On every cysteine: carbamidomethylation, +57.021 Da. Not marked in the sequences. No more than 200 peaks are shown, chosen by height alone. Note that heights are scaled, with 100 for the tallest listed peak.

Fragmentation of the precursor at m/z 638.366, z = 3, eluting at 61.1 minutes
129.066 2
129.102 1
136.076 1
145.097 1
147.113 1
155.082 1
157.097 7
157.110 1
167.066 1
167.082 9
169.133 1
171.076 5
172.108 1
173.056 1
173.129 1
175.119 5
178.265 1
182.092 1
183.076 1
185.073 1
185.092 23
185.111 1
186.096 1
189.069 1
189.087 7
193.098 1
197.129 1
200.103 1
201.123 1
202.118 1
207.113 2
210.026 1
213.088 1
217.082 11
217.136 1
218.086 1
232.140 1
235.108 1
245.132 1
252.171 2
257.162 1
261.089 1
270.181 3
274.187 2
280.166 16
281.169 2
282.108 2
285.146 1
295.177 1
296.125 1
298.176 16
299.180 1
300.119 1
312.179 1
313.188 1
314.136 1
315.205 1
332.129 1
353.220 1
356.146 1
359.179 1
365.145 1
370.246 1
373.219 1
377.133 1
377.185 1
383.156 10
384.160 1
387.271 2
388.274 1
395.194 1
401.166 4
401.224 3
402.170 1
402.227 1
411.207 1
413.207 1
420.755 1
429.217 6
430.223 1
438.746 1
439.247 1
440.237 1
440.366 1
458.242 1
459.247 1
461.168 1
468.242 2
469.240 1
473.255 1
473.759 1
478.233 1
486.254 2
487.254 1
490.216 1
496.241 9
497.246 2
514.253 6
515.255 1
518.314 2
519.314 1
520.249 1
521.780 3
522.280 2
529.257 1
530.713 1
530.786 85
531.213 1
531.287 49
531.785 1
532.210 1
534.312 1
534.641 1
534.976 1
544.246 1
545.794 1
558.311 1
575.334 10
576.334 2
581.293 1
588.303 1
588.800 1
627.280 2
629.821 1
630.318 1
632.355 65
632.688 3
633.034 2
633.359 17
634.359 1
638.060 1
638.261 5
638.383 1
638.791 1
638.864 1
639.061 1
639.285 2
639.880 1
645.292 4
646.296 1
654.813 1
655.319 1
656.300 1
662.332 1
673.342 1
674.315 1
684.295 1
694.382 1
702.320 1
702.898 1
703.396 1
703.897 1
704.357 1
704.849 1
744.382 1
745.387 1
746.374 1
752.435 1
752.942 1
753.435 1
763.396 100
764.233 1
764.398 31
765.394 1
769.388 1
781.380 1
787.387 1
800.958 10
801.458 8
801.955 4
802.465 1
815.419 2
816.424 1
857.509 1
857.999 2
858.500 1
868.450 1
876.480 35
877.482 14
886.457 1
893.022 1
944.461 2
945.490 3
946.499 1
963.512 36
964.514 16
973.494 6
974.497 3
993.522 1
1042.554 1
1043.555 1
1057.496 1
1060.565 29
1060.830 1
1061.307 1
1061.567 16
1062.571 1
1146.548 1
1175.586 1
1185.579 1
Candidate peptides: {"QALPVQWLHRPLLEGR": "probable, 90%"}
PTMs: none | Formula: C88H141N27O21 | Monoisotopic mass: 1912.0795 Da | Intensity explained: 5% | Bonds covered: 8 of 15 | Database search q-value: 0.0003 | Protein: E3 ubiquitin-protein ligase listerin (Ltn1, Q6A009) | Residues: 958-973 | Protein's organism: Mus musculus
Explained peaks: 175.119: y1 | 232.140: y2 | 420.755: y7^2 | 702.898: y11^2 | 752.435: y12^2 | 800.958: y13^2 | 893.022: y15^2 | 200.103: b2 | 313.188: b3 | 157.110: y1-18 | 694.382: y11-17^2 | 182.092: b2-18 | 183.076: b2-17 | 295.177: b3-18 | 172.108: a2 | 703.396: y11^2 iso1 | 703.897: y11^2 iso2 | 752.942: y12^2 iso1 | 801.458: y13^2 iso1 | 801.955: y13^2 iso2
Apparently also in the isolation window: TDPSIMGGMIVR/2 at m/z 638.82, with 217.082: b2 | 274.187: y2 | 314.136: b3 | 387.271: y3 | 401.166: b4 | 514.253: b5 | 518.314: y4 | 575.334: y5 | 632.355: y6 | 645.292: b6 | 763.396: y7 | 876.480: y8 | 963.512: y9 | 1060.565: y10 | 1175.586: y11

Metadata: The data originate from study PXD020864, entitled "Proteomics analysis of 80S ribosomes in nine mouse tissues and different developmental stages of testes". Origin (species): Mus musculus. Conditions of this sample: material: liver; time: adult; extract: 80S ribosome (monosome) proteins. Digestion of the proteins employed trypsin. Instrument = Orbitrap Fusion Lumos; fragmentation = HCD.